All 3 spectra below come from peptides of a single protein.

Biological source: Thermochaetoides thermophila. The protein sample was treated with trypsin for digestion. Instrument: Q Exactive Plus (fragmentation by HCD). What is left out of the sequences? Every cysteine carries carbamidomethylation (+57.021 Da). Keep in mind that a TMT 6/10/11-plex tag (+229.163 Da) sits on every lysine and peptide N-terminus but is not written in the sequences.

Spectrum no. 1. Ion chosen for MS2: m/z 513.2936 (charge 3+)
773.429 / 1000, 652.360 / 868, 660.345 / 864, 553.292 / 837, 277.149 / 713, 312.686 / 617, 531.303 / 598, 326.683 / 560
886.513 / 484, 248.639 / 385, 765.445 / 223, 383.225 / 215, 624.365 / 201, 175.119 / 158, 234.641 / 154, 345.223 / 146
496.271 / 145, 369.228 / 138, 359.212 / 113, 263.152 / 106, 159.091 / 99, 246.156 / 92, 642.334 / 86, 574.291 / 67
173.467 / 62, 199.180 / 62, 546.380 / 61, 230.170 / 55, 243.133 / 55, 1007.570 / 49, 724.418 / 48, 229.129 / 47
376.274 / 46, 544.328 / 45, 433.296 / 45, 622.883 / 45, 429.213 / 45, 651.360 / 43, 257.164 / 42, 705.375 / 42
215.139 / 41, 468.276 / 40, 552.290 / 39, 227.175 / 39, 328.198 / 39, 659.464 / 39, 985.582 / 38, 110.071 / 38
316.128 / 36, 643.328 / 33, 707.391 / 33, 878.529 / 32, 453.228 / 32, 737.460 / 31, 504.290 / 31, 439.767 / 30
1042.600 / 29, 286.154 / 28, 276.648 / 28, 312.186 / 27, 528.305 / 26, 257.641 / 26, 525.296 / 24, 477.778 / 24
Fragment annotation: 773.43 y6; 652.36 b4; 660.35 y5; 553.29 b3; 277.15 b3++; 531.30 y4; 326.68 b4++; 886.51 y7; 248.64 b2++; 765.45 b5; 383.23 b5++; 624.37 a4; 175.12 y1; 345.22 y3; 496.27 b2; 359.21 b1; 159.09 imm. W; 246.16 y2; 642.33 y5-H2O; 199.18 internal-IL-CO; 230.17 intact tag; 243.13 internal-LE; 1007.57 b7; 229.13 y2-NH3; 429.21 internal-LEW; 215.14 internal-LE-CO; 468.28 a2; 227.18 internal-IL; 328.20 y3-NH3; 985.58 y8; 110.07 imm. H; 316.13 internal-EW; 878.53 b6; 504.29 b7++; 439.77 b6++; 1042.60 y9; 286.15 internal-WV; 257.64 y4-NH3++; 525.30 a3
Sequence: EHGVILEWVAR
Confidence in the match: very high, 99%

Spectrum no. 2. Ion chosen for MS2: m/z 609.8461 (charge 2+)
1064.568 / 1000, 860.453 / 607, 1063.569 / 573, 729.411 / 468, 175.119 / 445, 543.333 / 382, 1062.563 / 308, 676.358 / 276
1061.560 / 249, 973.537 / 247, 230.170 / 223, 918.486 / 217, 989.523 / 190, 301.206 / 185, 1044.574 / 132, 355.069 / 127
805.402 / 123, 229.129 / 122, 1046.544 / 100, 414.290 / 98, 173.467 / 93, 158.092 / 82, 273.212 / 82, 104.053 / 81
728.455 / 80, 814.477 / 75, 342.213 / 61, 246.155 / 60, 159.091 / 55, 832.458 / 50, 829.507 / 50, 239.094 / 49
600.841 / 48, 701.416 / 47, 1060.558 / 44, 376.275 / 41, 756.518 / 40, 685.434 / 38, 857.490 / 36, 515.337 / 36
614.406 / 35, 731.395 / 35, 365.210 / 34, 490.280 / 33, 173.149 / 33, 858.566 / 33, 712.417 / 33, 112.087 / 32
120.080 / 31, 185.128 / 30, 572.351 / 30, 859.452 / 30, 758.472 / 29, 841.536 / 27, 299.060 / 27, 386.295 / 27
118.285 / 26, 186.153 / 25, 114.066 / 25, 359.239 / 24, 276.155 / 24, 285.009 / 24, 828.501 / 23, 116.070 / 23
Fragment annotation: 860.45 b5; 729.41 b4; 175.12 y1; 543.33 b3; 676.36 y5; 973.54 b6; 230.17 intact tag; 918.49 y7; 301.21 b1; 1044.57 b7; 805.40 y6; 229.13 y2-NH3; 414.29 b2; 158.09 y1-NH3; 273.21 a1; 104.05 imm. M; 342.21 y3-NH3; 246.16 y2; 159.09 imm. W; 832.46 a5; 600.84 p-H2O++; 701.42 a4; 515.34 a3; 490.28 y4; 112.09 imm. R-NH3; 185.13 internal-LA; 386.30 a2; 359.24 y3
Sequence: ALEWMLAR
Confidence in the match: very high, 99%

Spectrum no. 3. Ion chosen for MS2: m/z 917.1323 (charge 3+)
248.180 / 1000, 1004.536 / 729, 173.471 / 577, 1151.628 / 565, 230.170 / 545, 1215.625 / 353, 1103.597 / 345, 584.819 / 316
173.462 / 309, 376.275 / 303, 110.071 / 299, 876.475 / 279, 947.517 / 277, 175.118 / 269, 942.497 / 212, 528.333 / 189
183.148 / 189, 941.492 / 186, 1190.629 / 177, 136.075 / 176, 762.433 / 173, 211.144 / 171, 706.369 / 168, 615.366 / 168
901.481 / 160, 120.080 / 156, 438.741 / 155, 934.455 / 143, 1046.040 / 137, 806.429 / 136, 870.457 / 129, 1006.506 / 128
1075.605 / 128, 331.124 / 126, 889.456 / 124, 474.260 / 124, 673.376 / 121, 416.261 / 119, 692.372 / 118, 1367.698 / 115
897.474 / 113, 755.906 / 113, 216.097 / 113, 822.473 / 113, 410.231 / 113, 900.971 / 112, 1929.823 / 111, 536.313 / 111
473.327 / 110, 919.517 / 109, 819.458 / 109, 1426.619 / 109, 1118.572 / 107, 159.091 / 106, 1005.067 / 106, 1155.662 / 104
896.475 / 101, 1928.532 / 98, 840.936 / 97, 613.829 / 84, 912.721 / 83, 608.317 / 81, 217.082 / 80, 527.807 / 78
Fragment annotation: 1004.54 b9; 1151.63 y10-CH4SO; 230.17 intact tag; 1215.63 y10; 1103.60 b10; 876.48 b7; 947.52 b8; 175.12 y1; 942.50 y8-CH4SO isotope; 528.33 b3; 941.49 y8-CH4SO; 1190.63 b11; 762.43 b5; 615.37 b4; 120.08 imm. F; 934.46 y7; 870.46 y7-CH4SO; 1075.61 a10; 331.12 internal-SQD; 673.38 y5; 416.26 y3; 1367.70 y12-CH4SO; 919.52 a8; 819.46 b6; 1118.57 y9; 159.09 imm. W; 608.32 y10++
Sequence: AVQSFGGAGVSQDTPLANM(+15.99)WAQIR
Confidence in the match: very high, 99%

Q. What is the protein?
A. Dehydrogenase-like protein (CTHT_0028640, G0S7S4, Chaetomium thermophilum).

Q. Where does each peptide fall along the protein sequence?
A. ALEWMLAR (286-293), EHGVILEWVAR (308-318), AVQSFGGAGVSQDTPLANMWAQIR (367-390).

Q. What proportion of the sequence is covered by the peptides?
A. 43 of the 454 residues, or 9%.